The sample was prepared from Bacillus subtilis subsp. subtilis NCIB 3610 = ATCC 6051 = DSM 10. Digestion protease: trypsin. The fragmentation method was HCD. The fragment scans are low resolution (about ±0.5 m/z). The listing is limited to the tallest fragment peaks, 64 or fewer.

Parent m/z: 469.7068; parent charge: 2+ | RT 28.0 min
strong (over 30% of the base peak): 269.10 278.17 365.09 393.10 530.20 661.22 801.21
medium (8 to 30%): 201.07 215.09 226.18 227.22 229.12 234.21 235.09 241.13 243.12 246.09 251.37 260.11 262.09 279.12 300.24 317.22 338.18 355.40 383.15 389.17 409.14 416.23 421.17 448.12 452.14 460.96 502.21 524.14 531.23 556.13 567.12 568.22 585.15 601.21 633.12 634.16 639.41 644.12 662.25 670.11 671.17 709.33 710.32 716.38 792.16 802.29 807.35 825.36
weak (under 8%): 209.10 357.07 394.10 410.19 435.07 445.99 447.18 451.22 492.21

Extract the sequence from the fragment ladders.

Precursor at m/z 469.7068 and 2+, hence neutral mass 937.399 Da.

Here is the y series, read from the C-terminus and starting from water plus a proton (19.018):
y2 278.17: +259.15 = possibly C(+57.02) + V, or K/Q + M
y3 409.14: +130.97 = M
y4 556.13: +146.99 = F
y6 801.21: +245.08 = possibly M + N
Spacing between the final y ion and MH+: 137.20 = H

b ladder, read from the N-terminal end, beginning with a proton (1.007):
b2 269.10: +268.09 = possibly H + M
b3 383.15: +114.05 = N
b4 530.20: +147.05 = F
b5 661.22: +131.02 = M
The gap from the last b ion to the whole peptide (MH+, less water) is 259.18, which corresponds to possibly C(+57.02) + V, or K/Q + M

b 269.10 plus y 801.21 differs from the neutral mass plus two protons by 130.90 = M

Together the steps give HMNFM{259.15}, with each open stretch written as its mass.

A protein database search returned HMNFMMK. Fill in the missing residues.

The gap of 259.15 is MK, calculated 259.135.
Whole peptide: calculated 937.397 Da, measured 937.399.

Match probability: 99%
Peak identities: 241.13 a2, 260.11 y2-H2O, 269.10 b2, 278.17 y2, 365.09 b3-H2O, 383.15 b3, 409.14 y3, 460.96 parent-H2O^2, 530.20 b4, 531.23 b4 isotope, 556.13 y4, 661.22 b5, 662.25 b5 isotope, 801.21 y6, 802.29 y6 isotope